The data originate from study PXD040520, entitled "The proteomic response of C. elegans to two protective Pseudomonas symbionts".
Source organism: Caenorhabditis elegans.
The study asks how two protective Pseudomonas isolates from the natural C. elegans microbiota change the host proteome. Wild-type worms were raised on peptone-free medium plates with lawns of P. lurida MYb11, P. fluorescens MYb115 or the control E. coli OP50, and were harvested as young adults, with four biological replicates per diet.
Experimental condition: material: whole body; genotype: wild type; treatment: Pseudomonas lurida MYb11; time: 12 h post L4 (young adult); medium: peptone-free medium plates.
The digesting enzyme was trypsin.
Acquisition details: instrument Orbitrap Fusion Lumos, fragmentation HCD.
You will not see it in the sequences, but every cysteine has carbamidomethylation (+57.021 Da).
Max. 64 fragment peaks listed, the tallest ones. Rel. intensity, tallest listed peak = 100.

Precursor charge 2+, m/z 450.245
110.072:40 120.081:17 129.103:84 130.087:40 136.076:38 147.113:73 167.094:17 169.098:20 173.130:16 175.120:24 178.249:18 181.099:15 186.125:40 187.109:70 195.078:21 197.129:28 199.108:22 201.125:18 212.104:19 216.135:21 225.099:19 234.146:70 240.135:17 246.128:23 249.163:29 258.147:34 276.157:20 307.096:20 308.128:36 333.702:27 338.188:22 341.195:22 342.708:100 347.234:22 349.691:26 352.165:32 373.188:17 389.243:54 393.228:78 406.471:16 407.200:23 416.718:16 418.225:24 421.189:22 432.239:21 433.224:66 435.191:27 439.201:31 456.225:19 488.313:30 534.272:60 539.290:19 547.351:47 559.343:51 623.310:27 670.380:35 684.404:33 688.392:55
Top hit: NPEAVLEK
Confidence: very strong, 99%
Lower-ranked matches: none
Calculated monoisotopic mass: 898.4760 Da; Share of listed intensity explained: 31%; Backbone bonds with an ion: 7 of 7; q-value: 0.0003; Precursor neutral mass: 898.475 Da; Order taken from the database: none
Fragment ions: y1-H2O = 129.103, y1-NH3 = 130.087, y1 = 147.113, b2-NH3 = 195.078, b2 = 212.104, y2-H2O = 258.147, y2 = 276.157, y3 = 389.243, y7(2+) = 393.228, y4 = 488.313, y5 = 559.343, y6-H2O = 670.380, y6 = 688.392